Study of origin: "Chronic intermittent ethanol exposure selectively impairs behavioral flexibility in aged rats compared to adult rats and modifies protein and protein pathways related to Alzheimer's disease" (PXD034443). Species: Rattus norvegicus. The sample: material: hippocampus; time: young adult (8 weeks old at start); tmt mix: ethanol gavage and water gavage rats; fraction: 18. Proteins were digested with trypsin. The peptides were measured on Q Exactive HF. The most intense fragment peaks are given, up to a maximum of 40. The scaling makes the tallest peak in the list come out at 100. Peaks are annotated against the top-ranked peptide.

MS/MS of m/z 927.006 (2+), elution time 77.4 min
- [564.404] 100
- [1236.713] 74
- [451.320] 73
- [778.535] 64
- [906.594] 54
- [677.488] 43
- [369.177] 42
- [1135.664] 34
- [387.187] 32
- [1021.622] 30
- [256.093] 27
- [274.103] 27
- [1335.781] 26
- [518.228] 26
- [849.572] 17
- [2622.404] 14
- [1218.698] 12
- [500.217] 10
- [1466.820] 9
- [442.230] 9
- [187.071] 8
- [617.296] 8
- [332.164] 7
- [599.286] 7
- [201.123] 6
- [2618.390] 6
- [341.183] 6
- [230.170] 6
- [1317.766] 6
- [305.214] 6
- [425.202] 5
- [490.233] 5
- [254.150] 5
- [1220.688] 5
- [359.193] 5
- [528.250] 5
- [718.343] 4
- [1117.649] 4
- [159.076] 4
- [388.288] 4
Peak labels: y1 = 451.32, y2 = 564.40, y3 = 677.49, y4 = 778.54, y5 = 849.57, y6 = 906.59, y7 = 1021.62, y8 = 1135.66, y9 = 1236.71, y10 = 1335.78, y11 = 1466.82, b2 = 187.07, b3 = 274.10, b4 = 387.19, b5 = 518.23, b6 = 617.30, b7 = 718.34, y8-H2O = 1117.65, y9-H2O = 1218.70, y10-H2O = 1317.77, b3-H2O = 256.09, b4-H2O = 369.18, b5-H2O = 500.22, b6-H2O = 599.29, a2 = 159.08, a4 = 359.19, a5 = 490.23, int(SL) = 201.12, int(SLM) = 332.16, tag ion = 305.21
Best match: DASLMVTNDGATILK[TMTpro] (99%)
Monoisotopic mass: 1851.9937 Da
Matched intensity: 92%
From protein: T-complex protein 1 subunit beta (Cct2, Q5XIM9)
Species: Rattus norvegicus
Measured neutral mass: 1851.997 Da